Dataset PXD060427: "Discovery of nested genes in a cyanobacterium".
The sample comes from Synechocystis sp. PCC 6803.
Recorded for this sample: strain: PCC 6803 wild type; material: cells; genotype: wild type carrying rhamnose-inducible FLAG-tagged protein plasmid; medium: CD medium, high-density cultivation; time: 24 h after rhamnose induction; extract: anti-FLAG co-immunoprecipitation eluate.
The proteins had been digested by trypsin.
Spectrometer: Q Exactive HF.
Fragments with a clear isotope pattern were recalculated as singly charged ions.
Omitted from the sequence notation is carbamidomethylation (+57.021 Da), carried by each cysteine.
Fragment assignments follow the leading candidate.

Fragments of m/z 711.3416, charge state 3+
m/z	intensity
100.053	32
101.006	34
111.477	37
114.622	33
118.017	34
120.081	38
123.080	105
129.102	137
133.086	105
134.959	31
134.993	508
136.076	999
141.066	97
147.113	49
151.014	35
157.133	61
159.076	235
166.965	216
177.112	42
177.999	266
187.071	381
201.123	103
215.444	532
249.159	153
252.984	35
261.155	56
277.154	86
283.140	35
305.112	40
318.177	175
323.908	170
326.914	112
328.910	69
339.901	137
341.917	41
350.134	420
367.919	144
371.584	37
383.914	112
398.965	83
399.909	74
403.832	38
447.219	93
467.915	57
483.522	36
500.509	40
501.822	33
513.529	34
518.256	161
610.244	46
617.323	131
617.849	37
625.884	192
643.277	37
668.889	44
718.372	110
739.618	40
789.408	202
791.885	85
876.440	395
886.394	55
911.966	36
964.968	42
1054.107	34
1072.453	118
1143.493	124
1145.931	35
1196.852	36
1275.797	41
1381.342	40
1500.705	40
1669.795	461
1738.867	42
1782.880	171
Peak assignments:
ion	m/z
immonium Y	136.076
y(17)	1669.795
b(3)	350.134
y(9)	876.440
b(2)	187.071
a(2)	159.076
y(8)	789.408
y(3)	318.177
y(18)	1782.880
y(5)	518.256
int. YL-CO	249.159
y(1)-H2O	129.102
y(6)	617.323
b(11)	1143.493
b(10)	1072.453
y(7)	718.372
int. LS	201.123
y(4)	447.219
int. YL	277.154
y(16) 2+	791.885
y(2)	261.155
y(1)	147.113
y(19)-NH3 2+	964.968
Interpretation: GEYLSGSQLDALSATVAEGNK with a sodium ion in place of a proton (+21.982 Da) (unlocalised)
Estimated confidence: fairly high
Observed mass: 2131.003 Da